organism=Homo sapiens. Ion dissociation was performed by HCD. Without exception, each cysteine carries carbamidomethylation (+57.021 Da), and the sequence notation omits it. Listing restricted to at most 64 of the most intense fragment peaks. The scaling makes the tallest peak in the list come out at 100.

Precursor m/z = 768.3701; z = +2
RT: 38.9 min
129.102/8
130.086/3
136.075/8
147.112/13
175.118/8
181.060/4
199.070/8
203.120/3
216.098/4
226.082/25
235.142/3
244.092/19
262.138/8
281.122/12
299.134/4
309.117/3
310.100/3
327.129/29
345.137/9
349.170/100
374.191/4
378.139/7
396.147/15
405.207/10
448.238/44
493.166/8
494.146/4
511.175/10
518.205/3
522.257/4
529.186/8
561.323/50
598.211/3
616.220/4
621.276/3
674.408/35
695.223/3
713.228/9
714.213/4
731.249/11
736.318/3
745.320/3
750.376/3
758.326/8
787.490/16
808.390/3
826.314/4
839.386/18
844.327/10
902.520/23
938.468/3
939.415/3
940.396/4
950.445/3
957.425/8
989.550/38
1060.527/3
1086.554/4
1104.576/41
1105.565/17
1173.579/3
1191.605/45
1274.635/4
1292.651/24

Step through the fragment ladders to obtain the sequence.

The precursor ion (m/z 768.3701, charge 2+) has a neutral mass of 1534.726 Da.

y fragments, read from the C-terminus, starting with one water and one proton (19.018):
y1 147.112: +128.094 = K
y2 262.138: +115.026 = D
y3 349.170: +87.032 = S
y4 448.238: +99.068 = V
y5 561.323: +113.085 = L/I
y6 674.408: +113.085 = L/I
y7 787.490: +113.082 = L/I
y8 902.520: +115.030 = D
y9 989.550: +87.030 = S
y10 1104.576: +115.026 = D
y11 1191.605: +87.029 = S
y12 1292.651: +101.046 = T
How far from the last y ion to MH+? 243.08 = a mass that would fit D + Q, or E + N, or G + W

We read the b series from the N-terminus, starting from a proton (1.007):
b2 244.092: +243.085 = a mass that would fit D + Q, or E + N, or G + W
b3 345.137: +101.045 = T

What the steps support is <gap 243.085>TSDSDLLLVSDK; they leave the rest open. Any L could be I.

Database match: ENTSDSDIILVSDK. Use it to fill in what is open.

243.085 = EN (calculated 243.086)
Calculated mass 1534.736 Da; observed 1534.726 Da.

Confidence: firm, 99%
What each peak is:
ion	m/z
y1-18	129.102
y1-17	130.086
y1	147.112
a2	216.098
b2-18	226.082
b2	244.092
y2	262.138
b3-18	327.129
b3	345.137
y3	349.170
y4	448.238
b5-18	529.186
y5	561.323
b6-18	616.220
y6	674.408
b7-18	731.249
y7	787.490
b8-18	844.327
y8	902.520
y9	989.550
y10-18	1086.554
y10	1104.576
y11	1191.605
y12	1292.651